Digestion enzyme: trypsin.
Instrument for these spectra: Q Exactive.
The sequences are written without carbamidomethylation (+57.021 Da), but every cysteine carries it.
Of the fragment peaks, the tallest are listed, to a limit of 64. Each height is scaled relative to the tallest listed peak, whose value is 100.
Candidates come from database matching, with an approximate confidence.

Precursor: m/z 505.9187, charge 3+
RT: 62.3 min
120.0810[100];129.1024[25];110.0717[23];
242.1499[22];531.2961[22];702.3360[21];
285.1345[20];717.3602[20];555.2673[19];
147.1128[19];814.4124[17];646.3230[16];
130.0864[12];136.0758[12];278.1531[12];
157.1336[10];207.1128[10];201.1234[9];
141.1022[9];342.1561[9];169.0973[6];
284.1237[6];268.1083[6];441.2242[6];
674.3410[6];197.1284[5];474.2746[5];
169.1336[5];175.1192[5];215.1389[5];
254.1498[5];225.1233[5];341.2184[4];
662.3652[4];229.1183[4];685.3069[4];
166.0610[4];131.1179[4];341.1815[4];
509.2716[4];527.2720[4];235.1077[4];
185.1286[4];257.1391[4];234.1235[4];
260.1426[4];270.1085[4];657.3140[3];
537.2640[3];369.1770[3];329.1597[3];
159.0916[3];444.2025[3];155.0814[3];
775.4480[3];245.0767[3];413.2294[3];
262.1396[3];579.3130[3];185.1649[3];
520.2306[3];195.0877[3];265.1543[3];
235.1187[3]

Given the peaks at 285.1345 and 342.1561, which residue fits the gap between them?
The gap comes to 57.0216. The residue that fits is glycine (G), residue mass 57.0215.

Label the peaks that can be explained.
- imm. H, 110.0717
- imm. F, 120.0810
- y1-H2O+, 129.1024
- y1-NH3+, 130.0864
- int(PA-CO), 141.1022
- y1+, 147.1128
- int(GP), 155.0814
- int(PA), 169.0973
- int(PV-CO), 169.1336
- int(HG), 195.0877
- int(PV), 197.1284
- int(GPV), 254.1498
- a2+, 257.1391
- y2-H2O+, 260.1426
- int(DGP), 270.1085
- y2+, 278.1531
- int(PAD), 284.1237
- b2+, 285.1345
- b3+, 342.1561
- int(DGPV), 369.1770
- a4+, 413.2294
- b4+, 441.2242
- y4+, 474.2746
- a5+, 527.2720
- y5+, 531.2961
- int(PADGPV), 537.2640
- b5+, 555.2673
- y6+, 646.3230
- a6+, 674.3410
- b6-NH3+, 685.3069
- b6+, 702.3360
- y7+, 717.3602
- y8+, 814.4124

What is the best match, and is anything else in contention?
FHGVNFPADGPVMK
ID confidence: secure
Other contenders: nothing close

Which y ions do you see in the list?
y1, y2, y4, y5, y6, y7 and y8.

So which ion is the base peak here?
m/z: 120.0810 | Ion: imm. F | Description: the immonium ion of phenylalanine

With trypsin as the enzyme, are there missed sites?
No, none.